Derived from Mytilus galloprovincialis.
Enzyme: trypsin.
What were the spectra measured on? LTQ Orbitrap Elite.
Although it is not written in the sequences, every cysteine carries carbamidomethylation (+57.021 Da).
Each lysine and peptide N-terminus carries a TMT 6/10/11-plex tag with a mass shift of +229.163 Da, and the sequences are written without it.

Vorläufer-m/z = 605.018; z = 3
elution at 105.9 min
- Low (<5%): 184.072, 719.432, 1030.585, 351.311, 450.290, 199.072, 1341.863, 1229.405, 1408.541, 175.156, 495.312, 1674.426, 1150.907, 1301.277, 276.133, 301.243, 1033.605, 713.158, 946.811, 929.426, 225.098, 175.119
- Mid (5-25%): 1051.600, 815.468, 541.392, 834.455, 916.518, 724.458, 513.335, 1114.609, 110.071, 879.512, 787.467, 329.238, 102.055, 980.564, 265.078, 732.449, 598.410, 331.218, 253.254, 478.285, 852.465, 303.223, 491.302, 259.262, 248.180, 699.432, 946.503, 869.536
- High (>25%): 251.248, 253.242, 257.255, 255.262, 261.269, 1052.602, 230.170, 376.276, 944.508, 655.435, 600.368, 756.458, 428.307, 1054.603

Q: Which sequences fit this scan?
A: VVIGGCELGVSHK 99%

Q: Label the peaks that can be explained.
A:
y1: 376.276
y2: 513.335
y3: 600.368
y4: 699.432
y5: 756.458
y6: 869.536
b1: 329.238
b2: 428.307
b3: 541.392
b4: 598.410
b5: 655.435
b6: 815.468
b7: 944.508
b9: 1114.609
y7-H2O: 980.564
a1: 301.243
a6: 787.467
a7: 916.518
E immonium: 102.055
H immonium: 110.071
cleaved tag: 230.170